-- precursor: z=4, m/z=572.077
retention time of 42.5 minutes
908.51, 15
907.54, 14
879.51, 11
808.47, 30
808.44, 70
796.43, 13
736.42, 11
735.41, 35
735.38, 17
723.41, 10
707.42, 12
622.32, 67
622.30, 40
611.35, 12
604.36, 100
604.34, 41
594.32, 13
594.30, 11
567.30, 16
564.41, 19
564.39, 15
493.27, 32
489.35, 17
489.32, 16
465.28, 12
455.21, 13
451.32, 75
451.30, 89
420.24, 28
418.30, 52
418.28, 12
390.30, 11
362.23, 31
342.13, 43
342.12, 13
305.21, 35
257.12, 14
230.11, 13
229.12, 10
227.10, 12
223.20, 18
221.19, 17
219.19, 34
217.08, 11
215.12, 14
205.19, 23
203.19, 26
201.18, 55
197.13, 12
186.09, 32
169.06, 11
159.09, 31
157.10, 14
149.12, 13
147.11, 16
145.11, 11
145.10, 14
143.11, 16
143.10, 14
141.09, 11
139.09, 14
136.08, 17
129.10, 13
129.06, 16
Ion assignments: y1+ = 451.32, y2+ = 564.41, b1+ = 418.30, b3+ = 604.36, b5+ = 808.44, a1+ = 390.30
Possible identities:
1. (itraq8)-LADFGVAGQLTDTQIK(itraq8) (fairly high, 90%)
Modifications: an iTRAQ 8-plex tag on the N-terminus and an iTRAQ 8-plex tag on K16; Monoisotopic mass: 2284.2888 Da; Share of listed intensity explained: 21%; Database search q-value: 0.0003; Residues whose order the peaks leave open: A2-D3, F4-G5, V6-Q14

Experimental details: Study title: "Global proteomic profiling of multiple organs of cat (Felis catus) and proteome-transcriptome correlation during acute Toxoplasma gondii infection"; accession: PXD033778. Biological source: Felis catus. Sample details: time: 7 days post-infection. Proteolysis was carried out with trypsin. Acquisition was done on TripleTOF 5600.